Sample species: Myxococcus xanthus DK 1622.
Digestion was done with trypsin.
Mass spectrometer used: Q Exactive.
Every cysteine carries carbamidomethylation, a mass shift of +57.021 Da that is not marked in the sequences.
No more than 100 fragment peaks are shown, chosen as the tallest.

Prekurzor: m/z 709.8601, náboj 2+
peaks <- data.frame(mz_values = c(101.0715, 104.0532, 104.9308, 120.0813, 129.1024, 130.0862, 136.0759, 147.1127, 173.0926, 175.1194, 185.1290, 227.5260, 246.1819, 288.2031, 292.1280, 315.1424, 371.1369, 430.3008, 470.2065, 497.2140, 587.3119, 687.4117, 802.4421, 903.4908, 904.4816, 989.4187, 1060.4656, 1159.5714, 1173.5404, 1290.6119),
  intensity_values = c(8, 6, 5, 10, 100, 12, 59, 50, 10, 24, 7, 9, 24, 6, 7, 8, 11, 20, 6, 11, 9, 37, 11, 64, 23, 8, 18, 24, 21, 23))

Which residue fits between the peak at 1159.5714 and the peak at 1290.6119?
Difference 131.0405, in line with methionine (M) (residue mass 131.0405).

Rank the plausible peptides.
* KMDEEQLDALVK: 0.99

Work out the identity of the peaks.
101.0715 imm(Q)
104.0532 imm(M)
129.1024 y1-H2O
130.0862 y1-NH3
147.1127 y1
246.1819 y2
430.3008 y4
989.4187 b8
1060.4656 b9
1159.5714 y10
1173.5404 b10
1290.6119 y11

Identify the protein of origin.
DNA-binding protein (MXAN_4480, Q1D3X4), residues 142 to 153.